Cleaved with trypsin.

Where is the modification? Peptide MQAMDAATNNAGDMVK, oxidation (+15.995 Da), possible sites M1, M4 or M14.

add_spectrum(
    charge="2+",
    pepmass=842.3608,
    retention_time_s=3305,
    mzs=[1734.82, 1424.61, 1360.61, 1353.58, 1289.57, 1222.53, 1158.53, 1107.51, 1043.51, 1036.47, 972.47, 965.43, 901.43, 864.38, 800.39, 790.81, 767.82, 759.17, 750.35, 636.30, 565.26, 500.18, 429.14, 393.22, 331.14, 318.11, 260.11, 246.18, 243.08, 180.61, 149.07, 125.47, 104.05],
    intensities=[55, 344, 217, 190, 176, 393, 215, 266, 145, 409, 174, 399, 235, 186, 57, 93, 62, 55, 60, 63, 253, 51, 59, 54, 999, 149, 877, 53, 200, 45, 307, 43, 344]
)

The modified site is M14, giving MQAMDAATNNAGDM[Oxidation]VK. A fit to y9 at 965.43, y10 at 1036.47 and y12 at 1222.53 is obtained with M14 and not with M4. Modification at M14 explains b2 at 260.11, b3 at 331.14 and y10 at 1036.47; modification at M1 does not.

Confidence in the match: 0.99
Peak identities:
104.05 → Imm-M
243.08 → b2-NH3
246.18 → y2
260.11 → b2
318.11 → internal AMD
331.14 → b3
393.22 → y3
565.26 → y5
636.30 → y6
750.35 → y7
800.39 → y8-CH4SO
864.38 → y8
901.43 → y9-CH4SO
965.43 → y9
972.47 → y10-CH4SO
1036.47 → y10
1043.51 → y11-CH4SO
1107.51 → y11
1158.53 → y12-CH4SO
1222.53 → y12
1289.57 → y13-CH4SO
1353.58 → y13
1360.61 → y14-CH4SO
1424.61 → y14